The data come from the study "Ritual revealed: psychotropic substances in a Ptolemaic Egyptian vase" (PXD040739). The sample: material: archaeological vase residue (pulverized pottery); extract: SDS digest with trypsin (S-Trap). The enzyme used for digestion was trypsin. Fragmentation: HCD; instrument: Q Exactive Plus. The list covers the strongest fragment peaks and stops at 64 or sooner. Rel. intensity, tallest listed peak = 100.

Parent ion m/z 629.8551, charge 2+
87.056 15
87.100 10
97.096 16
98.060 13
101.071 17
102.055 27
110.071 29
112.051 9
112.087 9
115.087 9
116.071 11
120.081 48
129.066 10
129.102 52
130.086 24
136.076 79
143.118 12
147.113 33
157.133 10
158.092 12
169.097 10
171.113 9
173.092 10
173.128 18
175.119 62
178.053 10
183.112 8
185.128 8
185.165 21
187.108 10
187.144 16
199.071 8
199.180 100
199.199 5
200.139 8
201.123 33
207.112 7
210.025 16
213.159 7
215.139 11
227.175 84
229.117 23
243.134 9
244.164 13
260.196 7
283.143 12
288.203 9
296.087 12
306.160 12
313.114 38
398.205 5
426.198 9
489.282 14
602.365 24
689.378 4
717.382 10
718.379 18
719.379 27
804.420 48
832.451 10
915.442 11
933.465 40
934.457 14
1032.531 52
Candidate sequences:
* LLVESDINSIR | very strong, 99%
Theoretical neutral mass: 1257.6929 Da | Precursor error: +2.2 ppm | Share of listed intensity explained: 38% | Bonds covered: 8 of 10 | Precursor neutral mass: 1257.696 Da
Fragment assignments:
87.056 15 imm N
87.100 10 ?
97.096 16 ?
98.060 13 ?
101.071 17 ?
102.055 27 imm E
110.071 29 ?
112.051 9 ?
112.087 9 imm R-NH3
115.087 9 ?
116.071 11 ?
120.081 48 ?
129.066 10 ?
129.102 52 ?
130.086 24 ?
136.076 79 ?
143.118 12 ?
147.113 33 ?
157.133 10 ?
158.092 12 y1-NH3
169.097 10 ?
171.113 9 ?
173.092 10 ?
173.128 18 ?
175.119 62 y1
178.053 10 ?
183.112 8 ?
185.128 8 ?
185.165 21 ?
187.108 10 ?
187.144 16 ?
199.071 8 ?
199.180 100 a2
199.199 5 ?
200.139 8 ?
201.123 33 ?
207.112 7 ?
210.025 16 ?
213.159 7 ?
215.139 11 ?
227.175 84 b2
229.117 23 ?
243.134 9 ?
244.164 13 ?
260.196 7 ?
283.143 12 ?
288.203 9 y2
296.087 12 ?
306.160 12 ?
313.114 38 ?
398.205 5 ?
426.198 9 ?
489.282 14 y4
602.365 24 y5
689.378 4 ?
717.382 10 y6
718.379 18 ?
719.379 27 ?
804.420 48 y7
832.451 10 ?
915.442 11 ?
933.465 40 y8
934.457 14 ?
1032.531 52 y9